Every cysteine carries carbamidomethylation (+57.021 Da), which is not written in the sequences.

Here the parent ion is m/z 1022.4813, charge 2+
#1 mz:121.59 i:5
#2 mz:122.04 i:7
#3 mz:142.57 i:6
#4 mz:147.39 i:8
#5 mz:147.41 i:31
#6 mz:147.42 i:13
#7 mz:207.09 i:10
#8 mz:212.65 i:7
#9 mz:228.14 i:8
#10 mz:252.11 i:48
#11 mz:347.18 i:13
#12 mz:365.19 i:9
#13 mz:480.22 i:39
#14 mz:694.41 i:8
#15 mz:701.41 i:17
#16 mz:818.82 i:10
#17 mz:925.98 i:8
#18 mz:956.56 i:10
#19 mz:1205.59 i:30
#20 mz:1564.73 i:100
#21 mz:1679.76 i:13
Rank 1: HNLDPFDEYPDQVLWR (confidence 0.90)
Modified residues: none | Molecular formula: C94H130N24O28 | Monoisotopic mass: 2042.9486 Da | Intensity explained: 69% | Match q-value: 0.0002 | Neutral mass: 2042.948 Da | Stretches of unproven order: H1-N2, P5-D7, E8-D11, Q12-R16
Assigned peaks: 228.14 = internal NL | 252.11 = b2 | 347.18 = b3-H2O | 365.19 = b3 | 480.22 = b4 | 701.41 = y5 | 1205.59 = y9 | 1564.73 = y12 | 1679.76 = y13

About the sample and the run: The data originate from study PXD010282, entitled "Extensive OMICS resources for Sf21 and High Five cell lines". The study's record names Spodoptera frugiperda and Trichoplusia ni. Sample details: strain: High Five; material: cells; extract: tryptic peptides, high pH reversed-phase prefractionated; method: MaxQuant Andromeda peak list, HCD FTMS. Cleavage enzyme: trypsin. The software merged each recognised isotope cluster into one peak at charge 1.